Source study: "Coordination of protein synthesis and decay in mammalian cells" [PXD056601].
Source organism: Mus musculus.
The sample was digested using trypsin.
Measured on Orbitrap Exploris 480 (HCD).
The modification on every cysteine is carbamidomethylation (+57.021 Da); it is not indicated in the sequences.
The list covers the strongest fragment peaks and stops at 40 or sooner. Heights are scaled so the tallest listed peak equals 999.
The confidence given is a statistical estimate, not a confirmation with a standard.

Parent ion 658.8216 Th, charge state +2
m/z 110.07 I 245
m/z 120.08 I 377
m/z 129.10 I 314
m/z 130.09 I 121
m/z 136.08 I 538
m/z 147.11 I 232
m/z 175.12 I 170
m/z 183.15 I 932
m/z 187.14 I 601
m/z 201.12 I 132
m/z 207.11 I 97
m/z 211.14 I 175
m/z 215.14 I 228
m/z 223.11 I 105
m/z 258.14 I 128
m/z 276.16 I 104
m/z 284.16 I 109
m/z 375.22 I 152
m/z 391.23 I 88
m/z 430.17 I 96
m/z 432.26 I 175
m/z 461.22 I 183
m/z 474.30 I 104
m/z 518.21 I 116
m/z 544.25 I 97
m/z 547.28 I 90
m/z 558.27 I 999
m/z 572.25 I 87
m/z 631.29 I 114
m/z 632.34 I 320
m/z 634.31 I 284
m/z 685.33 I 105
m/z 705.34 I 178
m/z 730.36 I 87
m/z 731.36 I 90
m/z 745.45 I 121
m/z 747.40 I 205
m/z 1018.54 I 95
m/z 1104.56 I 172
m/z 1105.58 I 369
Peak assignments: [(147.11, "y1+"), (461.22, "y4+"), (558.27, "y5+"), (705.34, "y6+"), (215.14, "b2+"), (129.10, "y1-H2O+"), (130.09, "y1-NH3+"), (284.16, "b3-H2O+"), (187.14, "a2+"), (120.08, "imm F"), (136.08, "imm Y")]
Top hit: TLSFYFPPCGK [99%]
Calculated monoisotopic mass: 1315.6271 Da
Precursor error: +1.2 ppm
Matched intensity: 43%
Bonds covered: 5 of 10
Protein match: ATP-binding cassette sub-family F member 2 (Abcf2, Q99LE6)
Location: 385-395
Species: Mus musculus
Residues whose order the peaks leave open: T1-L2, S3-Y5, P8-G10
Probably mixed in: YSIFTEKDEILSDVASR, charge 3, m/z 658.33; its peaks: y1+ 175.12, y4+ 432.26, y5+ 547.28, y6+ 634.31, y7+ 747.40